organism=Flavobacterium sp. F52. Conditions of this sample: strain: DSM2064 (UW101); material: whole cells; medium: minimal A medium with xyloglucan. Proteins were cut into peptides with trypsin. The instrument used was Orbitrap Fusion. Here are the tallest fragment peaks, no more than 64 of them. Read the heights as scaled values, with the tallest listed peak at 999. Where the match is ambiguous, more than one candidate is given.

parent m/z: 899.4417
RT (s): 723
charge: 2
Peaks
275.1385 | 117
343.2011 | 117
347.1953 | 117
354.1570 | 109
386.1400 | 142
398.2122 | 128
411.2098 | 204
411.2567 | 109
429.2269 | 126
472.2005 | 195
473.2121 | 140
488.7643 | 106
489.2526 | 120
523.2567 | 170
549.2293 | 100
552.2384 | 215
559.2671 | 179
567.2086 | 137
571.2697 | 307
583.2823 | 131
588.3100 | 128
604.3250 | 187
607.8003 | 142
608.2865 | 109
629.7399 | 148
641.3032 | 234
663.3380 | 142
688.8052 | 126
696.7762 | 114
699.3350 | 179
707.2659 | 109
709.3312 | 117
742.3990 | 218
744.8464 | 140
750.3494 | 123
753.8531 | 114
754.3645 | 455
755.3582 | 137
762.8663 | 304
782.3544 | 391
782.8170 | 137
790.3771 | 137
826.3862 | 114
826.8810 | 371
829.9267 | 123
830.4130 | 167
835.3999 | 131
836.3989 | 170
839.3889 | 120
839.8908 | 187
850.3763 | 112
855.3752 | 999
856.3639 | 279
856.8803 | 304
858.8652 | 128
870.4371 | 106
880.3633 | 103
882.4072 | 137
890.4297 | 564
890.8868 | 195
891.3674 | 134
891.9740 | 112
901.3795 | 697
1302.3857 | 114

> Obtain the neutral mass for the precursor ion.
It is 1796.869 Da, since (m/z − 1.00728) × 2 gives that value.

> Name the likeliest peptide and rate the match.
KYHPDLNPNDKEAEK
Reliability: confident
Lower-ranked matches: nothing close

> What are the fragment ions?
275.1385 [b2-NH3], 347.1953 [y3], 411.2098 [b3-H2O], 429.2269 [b3], 604.3250 [y5], 641.3032 [b5], 744.8464 [y13-H2O 2+], 753.8531 [y13 2+], 826.3862 [b14 2+], 826.8810 [y14-NH3 2+], 835.3999 [y14 2+], 890.4297 [parent-H2O 2+]